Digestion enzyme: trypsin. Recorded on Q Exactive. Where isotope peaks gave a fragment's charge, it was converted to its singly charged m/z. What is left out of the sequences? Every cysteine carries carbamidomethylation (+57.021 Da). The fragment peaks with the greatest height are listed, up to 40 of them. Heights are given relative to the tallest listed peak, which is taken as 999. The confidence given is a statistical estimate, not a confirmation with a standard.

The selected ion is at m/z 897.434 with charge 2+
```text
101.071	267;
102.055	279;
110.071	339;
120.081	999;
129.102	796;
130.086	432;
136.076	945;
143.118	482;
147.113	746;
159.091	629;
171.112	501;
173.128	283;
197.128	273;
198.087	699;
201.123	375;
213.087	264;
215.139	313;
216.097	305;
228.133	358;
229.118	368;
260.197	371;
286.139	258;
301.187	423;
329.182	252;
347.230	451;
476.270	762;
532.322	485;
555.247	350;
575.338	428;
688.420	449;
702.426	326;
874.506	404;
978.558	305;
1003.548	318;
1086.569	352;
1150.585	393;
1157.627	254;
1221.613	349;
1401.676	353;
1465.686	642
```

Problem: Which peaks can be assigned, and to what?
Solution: y1-18 (129.102) | y4 (476.270) | y1 (147.113) | b3-18 (198.087) | y12 (1465.686) | immonium W (159.091) | GL internal (171.112) | GL-28 internal (143.118) | y3 (347.230) | y6 (688.420) | y1-17 (130.086) | y5 (575.338) | a4 (301.187) | y7 (874.506) | y9 (1150.585) | SL internal (201.123) | y2 (260.197) | LD internal (229.118) | b6-18 (555.247) | y10 (1221.613) | y8 (1003.548) | b3 (216.097) | SL-28 internal (173.128) | immonium E (102.055) | GLD internal (286.139) | b4 (329.182)

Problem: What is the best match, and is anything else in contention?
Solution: GTGLDEAM[+15.9949]EWLVESLK
Assignment confidence: very high, 99%
Next best: none

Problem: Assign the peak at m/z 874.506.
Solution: The peak at m/z 874.506 belongs to y7, i.e. the last 7 residues (WLVESLK), charge 1+.